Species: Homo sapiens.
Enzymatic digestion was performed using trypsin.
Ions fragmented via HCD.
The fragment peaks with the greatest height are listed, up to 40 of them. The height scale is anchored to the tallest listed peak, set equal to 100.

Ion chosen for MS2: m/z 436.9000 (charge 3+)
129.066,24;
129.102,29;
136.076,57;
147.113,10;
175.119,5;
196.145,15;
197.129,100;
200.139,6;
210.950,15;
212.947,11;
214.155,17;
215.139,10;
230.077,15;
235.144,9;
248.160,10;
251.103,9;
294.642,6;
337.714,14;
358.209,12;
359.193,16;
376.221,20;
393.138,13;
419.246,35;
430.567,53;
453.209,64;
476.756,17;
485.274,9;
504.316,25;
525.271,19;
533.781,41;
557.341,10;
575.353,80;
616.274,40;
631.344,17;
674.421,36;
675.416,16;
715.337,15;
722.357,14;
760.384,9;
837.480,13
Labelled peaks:
129.102	y1-H2O
136.076	Imm-Y
147.113	y1
200.139	internal-AK
214.155	a2
230.077	internal-ND
248.160	y2
337.714	y6++
358.209	y3-H2O
359.193	y3-NH3
376.221	y3
393.138	internal-NDY
419.246	y7++
430.567	parent-H2O+++
453.209	b4-H2O
476.756	y8++
504.316	y4
525.271	y9-NH3++
533.781	y9++
557.341	y5-H2O
575.353	y5
616.274	b5-H2O
674.421	y6
715.337	b6-H2O
837.480	y7
First choice: QINDYVAKQTK picked at isotope +1
Assignment confidence: 80%
Could also be: Q[+0.9840]INDYVAKQTK, probability 5%
A deamidated peptide is hard to tell from a heavier isotope of the unmodified one.
Source protein: Plasma serine protease inhibitor (SERPINA5, P05154)
Residues: 171-181
Protein's organism: Homo sapiens